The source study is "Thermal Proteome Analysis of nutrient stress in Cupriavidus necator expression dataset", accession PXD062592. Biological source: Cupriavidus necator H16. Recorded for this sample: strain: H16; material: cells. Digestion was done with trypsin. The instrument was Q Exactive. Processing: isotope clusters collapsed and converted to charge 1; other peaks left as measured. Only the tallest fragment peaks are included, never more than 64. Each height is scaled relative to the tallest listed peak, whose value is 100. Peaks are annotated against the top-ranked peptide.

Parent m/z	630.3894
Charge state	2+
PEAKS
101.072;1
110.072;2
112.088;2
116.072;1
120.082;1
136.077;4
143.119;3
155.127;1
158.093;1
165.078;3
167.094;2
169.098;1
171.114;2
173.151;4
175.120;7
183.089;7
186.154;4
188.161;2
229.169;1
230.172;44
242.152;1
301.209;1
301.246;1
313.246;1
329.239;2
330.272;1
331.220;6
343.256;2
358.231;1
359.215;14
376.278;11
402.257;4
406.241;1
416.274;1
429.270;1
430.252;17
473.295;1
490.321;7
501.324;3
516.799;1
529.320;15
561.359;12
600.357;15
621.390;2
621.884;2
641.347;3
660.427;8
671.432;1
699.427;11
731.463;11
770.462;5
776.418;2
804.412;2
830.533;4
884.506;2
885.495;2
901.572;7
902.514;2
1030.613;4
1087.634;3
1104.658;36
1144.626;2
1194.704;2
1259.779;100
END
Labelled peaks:
y1: 376.278
y2: 490.321
y3: 561.359
y4: 660.427
y5: 731.463
y6: 830.533
y7: 901.572
b1: 359.215
b2: 430.252
b3: 529.320
b4: 600.357
b5: 699.427
b6: 770.462
b7: 884.506
y2-NH3: 473.295
a1: 331.220
a2: 402.257
a3: 501.324
a5: 671.432
parent-H2O(2+): 621.390
parent-NH3(2+): 621.884
parent: 1259.779
internal AVA: 242.152
cleaved tag: 230.172
Ranked matches:
1) [TMT6plex]-Q[Deamidated]AVAVANK[TMT6plex] 0.99
Modified residues: a TMT 6/10/11-plex tag on the N-terminus, deamidation on Q1 and a TMT 6/10/11-plex tag on K8
Molecular formula: C50[13C]8H100N12[15N]2O16
Calculated monoisotopic mass: 1258.7651 Da
Precursor error: -0.7 ppm
Explained intensity: 72%
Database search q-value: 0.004
Protein match: ABC-type transporter, periplasmic component: HAAT family (livK1, Q0K8G3)
Taxon: Cupriavidus necator
Precursor neutral mass: 1258.764 Da
Order not shown by the fragments: none